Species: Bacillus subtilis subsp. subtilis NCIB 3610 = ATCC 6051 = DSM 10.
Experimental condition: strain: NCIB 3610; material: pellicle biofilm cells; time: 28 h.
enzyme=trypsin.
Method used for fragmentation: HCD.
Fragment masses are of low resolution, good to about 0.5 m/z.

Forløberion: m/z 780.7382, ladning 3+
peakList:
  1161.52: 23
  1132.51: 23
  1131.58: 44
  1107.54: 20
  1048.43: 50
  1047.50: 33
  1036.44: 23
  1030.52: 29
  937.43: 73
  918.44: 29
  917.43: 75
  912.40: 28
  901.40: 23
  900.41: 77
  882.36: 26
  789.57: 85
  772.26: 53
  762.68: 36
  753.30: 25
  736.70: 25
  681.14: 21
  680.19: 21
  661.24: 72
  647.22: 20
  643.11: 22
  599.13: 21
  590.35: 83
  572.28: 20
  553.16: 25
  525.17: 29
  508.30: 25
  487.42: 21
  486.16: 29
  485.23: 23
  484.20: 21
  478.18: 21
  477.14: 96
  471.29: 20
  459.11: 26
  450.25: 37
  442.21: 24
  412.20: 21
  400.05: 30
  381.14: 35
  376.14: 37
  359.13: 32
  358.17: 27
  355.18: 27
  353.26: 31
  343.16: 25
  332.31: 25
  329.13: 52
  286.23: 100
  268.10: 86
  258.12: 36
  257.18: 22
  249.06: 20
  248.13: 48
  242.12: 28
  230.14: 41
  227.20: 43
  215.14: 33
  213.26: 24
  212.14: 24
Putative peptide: ALTISDESTYQTLQQALTQTK - 99%
Modified residues: none; Error: +3.0 ppm; Cleavages seen: 12 of 20; Protein: Uncharacterized protein YhaP (yhaP, O07523); Location: 121-141; Precursor neutral mass: 2339.193 Da; Residues the ladder does not order: A1-T3, I4-S5, D6-S8, T9-Q11, T20-K21
Annotated peaks: y2 (248.13) | y3 (376.14) | y4 (477.14) | y5 (590.35) | y6 (661.24) | y7 (789.57) | y8 (917.43) | y9 (1030.52) | y10 (1131.58) | y13 2+ (762.68) | b3 (286.23) | b5 (486.16) | b19 2+ (1047.50) | y3-H2O (358.17) | y5-H2O (572.28) | b3-H2O (268.10) | a3 (258.12) | y4-H2O or y8 2+ (459.11) | b9-H2O or y8-NH3 (900.41) | y4 M+1 (478.18) | y10 M+1 (1132.51)